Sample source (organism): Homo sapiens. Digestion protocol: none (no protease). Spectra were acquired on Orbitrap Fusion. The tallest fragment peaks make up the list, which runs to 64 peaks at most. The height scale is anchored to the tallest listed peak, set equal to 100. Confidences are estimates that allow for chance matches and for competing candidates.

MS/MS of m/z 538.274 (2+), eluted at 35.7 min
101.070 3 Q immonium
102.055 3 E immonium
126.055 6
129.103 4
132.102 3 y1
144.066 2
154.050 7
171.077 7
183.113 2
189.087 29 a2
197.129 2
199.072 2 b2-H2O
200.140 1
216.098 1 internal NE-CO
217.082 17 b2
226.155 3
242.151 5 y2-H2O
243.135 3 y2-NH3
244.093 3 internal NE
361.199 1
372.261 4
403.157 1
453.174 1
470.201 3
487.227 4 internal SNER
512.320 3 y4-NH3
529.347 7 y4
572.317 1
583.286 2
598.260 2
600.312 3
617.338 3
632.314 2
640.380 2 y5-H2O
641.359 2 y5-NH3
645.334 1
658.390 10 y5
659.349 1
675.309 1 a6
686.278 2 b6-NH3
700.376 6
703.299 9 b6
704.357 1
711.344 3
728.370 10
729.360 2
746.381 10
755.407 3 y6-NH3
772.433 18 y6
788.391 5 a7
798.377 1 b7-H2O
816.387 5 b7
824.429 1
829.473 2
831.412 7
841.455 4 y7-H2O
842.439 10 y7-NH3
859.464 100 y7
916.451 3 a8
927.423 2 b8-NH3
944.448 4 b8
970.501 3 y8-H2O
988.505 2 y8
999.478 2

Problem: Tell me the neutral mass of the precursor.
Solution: By the relation M = (m/z − 1.00728) × 2, M is 1074.533 Da.

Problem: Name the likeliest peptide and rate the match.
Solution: SESNERLQL (confident)

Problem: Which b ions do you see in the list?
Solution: b2, b6, b7 and b8.